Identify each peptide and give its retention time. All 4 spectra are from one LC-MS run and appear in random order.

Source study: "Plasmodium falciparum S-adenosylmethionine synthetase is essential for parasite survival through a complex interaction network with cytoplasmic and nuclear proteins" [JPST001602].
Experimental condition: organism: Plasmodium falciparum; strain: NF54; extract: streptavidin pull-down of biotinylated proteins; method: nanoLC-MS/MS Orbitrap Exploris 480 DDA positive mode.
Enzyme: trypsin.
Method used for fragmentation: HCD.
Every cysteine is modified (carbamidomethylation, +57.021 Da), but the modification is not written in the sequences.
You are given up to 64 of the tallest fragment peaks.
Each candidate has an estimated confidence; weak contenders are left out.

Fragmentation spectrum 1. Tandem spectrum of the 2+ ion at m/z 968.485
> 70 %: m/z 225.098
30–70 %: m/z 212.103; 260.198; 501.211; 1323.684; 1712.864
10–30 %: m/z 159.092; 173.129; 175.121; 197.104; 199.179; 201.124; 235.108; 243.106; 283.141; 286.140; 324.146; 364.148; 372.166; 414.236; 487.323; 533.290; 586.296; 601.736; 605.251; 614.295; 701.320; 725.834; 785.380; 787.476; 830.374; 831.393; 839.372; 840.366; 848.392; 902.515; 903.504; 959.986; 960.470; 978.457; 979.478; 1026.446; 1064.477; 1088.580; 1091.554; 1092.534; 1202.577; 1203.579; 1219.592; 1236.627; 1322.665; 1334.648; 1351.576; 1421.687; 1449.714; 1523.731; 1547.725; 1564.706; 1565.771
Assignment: HSFEISFWDSNVNLIK - 99%
Fragment annotation:
- 159.092: Imm-W
- 197.104: a2
- 225.098: b2
- 260.198: y2
- 364.148: int SFE
- 372.166: b3
- 487.323: y4
- 501.211: b4
- 586.296: a5
- 614.295: b5
- 701.320: b6
- 787.476: y7
- 830.374: b7-H2O
- 848.392: b7
- 959.986: p-NH3++
- 1088.580: y9
- 1322.665: y11
Elution time: 38.7 minutes

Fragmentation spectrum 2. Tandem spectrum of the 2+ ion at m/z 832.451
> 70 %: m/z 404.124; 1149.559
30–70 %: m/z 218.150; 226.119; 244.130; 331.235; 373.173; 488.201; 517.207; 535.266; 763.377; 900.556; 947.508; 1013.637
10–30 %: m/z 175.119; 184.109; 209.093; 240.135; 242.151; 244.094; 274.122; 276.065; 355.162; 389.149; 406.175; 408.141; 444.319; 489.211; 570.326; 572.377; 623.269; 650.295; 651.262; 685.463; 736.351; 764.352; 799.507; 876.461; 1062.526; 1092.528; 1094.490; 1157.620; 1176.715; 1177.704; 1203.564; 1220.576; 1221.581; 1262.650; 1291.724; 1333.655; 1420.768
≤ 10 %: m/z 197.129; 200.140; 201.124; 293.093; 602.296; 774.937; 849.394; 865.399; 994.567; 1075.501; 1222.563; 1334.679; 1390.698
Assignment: DKEDYLTNLQILAK - 99%
Fragment annotation:
- 200.140: y2-H2O
- 201.124: y2-NH3
- 218.150: y2
- 226.119: b2-H2O
- 242.151: int LQ
- 244.130: b2
- 331.235: y3
- 355.162: b3-H2O
- 373.173: b3
- 408.141: int EDY
- 444.319: y4
- 488.201: b4
- 572.377: y5
- 623.269: a5
- 651.262: b5
- 685.463: y6
- 736.351: a6
- 764.352: b6
- 774.937: y13++
- 799.507: y7
- 865.399: b7
- 900.556: y8
- 1013.637: y9
- 1075.501: b9-NH3
- 1092.528: b9
- 1203.564: b10-NH3
- 1220.576: b10
- 1221.581: b10 isotope
- 1291.724: y11
- 1333.655: b11
- 1420.768: y12
Elution time: 33.9 minutes

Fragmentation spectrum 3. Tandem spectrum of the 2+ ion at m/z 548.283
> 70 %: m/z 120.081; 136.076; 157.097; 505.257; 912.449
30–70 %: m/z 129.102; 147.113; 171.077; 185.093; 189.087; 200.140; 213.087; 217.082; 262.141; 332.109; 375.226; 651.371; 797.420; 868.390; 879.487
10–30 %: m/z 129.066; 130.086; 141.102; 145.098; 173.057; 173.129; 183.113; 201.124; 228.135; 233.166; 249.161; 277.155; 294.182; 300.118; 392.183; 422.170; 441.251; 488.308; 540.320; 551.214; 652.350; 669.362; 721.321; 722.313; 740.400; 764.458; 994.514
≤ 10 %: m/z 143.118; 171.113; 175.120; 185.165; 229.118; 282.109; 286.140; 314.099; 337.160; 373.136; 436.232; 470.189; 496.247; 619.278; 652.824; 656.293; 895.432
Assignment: TDDIYLLDK - 99%
Fragment annotation:
- 129.102: y1-H2O
- 130.086: y1-NH3
- 136.076: Imm-Y
- 147.113: y1
- 189.087: a2
- 217.082: b2
- 262.141: y2
- 314.099: b3-H2O
- 332.109: b3
- 375.226: y3
- 392.183: int DIY
- 488.308: y4
- 651.371: y5
- 764.458: y6
- 879.487: y7
- 994.514: y8
Likely also present: NLFGIECDK [z=2] - b2 228.135, y3 422.170, y4 551.214, y6 721.321, y7 868.390
Elution time: 28.4 minutes

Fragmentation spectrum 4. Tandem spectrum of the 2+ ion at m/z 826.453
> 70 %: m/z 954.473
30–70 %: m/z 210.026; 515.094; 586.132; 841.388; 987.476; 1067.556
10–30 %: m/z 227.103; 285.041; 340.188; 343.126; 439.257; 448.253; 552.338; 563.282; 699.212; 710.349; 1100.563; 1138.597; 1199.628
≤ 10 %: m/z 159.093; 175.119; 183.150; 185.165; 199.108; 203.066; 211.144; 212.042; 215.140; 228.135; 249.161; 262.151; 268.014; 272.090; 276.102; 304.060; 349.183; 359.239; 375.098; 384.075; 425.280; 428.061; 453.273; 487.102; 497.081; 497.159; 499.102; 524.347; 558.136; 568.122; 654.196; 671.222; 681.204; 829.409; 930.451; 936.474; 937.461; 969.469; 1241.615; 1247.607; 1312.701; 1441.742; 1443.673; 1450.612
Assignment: IPEIVIGTPEEDALR - 99%
Fragment annotation:
- 175.119: y1
- 183.150: a2
- 211.144: b2
- 340.188: b3
- 359.239: y3
- 439.257: int PEIV
- 453.273: b4
- 524.347: a5
- 552.338: b5
- 829.409: y7
- 930.451: y8
- 969.469: y9-H2O
- 987.476: y9
- 1100.563: y10
- 1199.628: y11
- 1312.701: y12
- 1441.742: y13
Elution time: 35.0 minutes